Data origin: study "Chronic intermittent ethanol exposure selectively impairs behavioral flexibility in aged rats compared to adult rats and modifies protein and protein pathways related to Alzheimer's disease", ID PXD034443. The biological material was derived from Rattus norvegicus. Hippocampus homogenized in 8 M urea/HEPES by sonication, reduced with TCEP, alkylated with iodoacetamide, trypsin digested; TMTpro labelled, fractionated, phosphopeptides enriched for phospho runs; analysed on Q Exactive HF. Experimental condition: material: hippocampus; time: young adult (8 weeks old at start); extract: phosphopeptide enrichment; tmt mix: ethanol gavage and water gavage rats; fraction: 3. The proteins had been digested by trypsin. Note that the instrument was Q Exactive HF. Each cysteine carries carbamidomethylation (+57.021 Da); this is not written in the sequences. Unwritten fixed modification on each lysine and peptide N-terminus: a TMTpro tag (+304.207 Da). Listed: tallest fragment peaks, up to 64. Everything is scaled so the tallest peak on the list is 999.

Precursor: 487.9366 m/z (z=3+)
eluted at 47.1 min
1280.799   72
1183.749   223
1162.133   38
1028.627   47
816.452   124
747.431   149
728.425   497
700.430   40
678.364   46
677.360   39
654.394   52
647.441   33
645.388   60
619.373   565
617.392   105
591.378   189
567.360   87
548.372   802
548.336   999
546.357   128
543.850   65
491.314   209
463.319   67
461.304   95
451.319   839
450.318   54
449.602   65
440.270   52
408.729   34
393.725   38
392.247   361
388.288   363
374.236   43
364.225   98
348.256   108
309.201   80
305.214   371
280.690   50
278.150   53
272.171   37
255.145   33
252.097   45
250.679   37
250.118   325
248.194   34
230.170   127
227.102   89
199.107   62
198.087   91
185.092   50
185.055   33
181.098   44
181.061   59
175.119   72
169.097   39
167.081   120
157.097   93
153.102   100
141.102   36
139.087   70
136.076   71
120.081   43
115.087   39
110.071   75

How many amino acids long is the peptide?
8 residues long.

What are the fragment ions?
VG internal	157.097
cleaved tag	305.214
y3-H3PO4++	309.201
b1	392.247
y1	451.319
a2	463.319
b2	491.314
b3	548.336
y2	548.372
a4	591.378
y3-H3PO4	617.392
b4	619.373
b5	747.431
b6-H3PO4	816.452

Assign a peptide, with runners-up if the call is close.
SVGAQS[Phospho]PK (near certain)

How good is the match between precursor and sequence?
Theoretical m/z = 487.9368, thus error = -0.4 ppm.